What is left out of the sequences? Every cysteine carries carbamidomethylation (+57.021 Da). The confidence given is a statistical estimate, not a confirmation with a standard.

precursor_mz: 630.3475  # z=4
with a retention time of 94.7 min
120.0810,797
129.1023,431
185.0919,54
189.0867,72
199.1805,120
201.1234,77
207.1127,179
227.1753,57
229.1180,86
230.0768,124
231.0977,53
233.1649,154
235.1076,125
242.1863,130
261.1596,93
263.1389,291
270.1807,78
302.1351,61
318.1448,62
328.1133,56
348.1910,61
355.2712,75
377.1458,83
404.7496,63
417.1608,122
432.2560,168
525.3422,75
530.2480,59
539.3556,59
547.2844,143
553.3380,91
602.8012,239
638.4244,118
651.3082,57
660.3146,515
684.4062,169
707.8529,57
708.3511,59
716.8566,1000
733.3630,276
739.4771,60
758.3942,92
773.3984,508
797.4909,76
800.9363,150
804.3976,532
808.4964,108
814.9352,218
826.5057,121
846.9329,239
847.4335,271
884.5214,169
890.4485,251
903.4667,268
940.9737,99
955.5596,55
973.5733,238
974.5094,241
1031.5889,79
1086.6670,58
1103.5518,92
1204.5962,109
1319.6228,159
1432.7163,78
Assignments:
mz,ion
432.2560,y3
547.2844,y4
733.3630,y5
804.3976,y6
903.4667,y7
974.5094,y8
1103.5518,y9
1204.5962,y10
602.8012,y10++
1319.6228,y11
660.3146,y11++
1432.7163,y12
716.8566,y12++
773.3984,y13++
846.9329,y14++
890.4485,y15++
940.9737,y16++
242.1863,b2
355.2712,b3
539.3556,b5
270.1807,b5++
638.4244,b6
739.4771,b7
826.5057,b8
973.5733,b9
129.1023,y1-H2O
651.3082,y11-H2O++
707.8529,y12-H2O++
708.3511,y12-NH3++
808.4964,b8-H2O
404.7496,b8-H2O++
955.5596,b9-H2O
185.0919,internal-PS
189.0867,internal-TS
199.1805,internal-IL-CO
201.1234,internal-VT
207.1127,internal-SF-CO
227.1753,internal-IL
229.1180,internal-LD
231.0977,internal-TE
233.1649,internal-FI-CO
235.1076,internal-SF
261.1596,internal-FI
302.1351,internal-TEA
348.1910,internal-SFI
417.1608,internal-DTEA
120.0810,F immonium
847.4335,y14++ M+1
Top hit: IKLPSVTSFILDTEAVAWDREK
Confidence: high
Modifications: none; Calculated mass: 2517.3479 Da; Precursor error: +5.2 ppm; Intensity explained: 83%; Source protein: DNA ligase 1 (LIG1, P18858); Residues the ladder does not order: I1-K2, P4-S5, R20-K22

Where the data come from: Origin (species): Homo sapiens. Sample conditions: extract: whole proteome; method: triplex SILAC (light/medium/heavy), basic reversed-phase fractionation, Q Exactive; silac mix: light DMSO, medium lenalidomide 1 uM, heavy lenalidomide 10 uM; fraction: 05. The proteins had been digested by trypsin. The fragmentation method was HCD.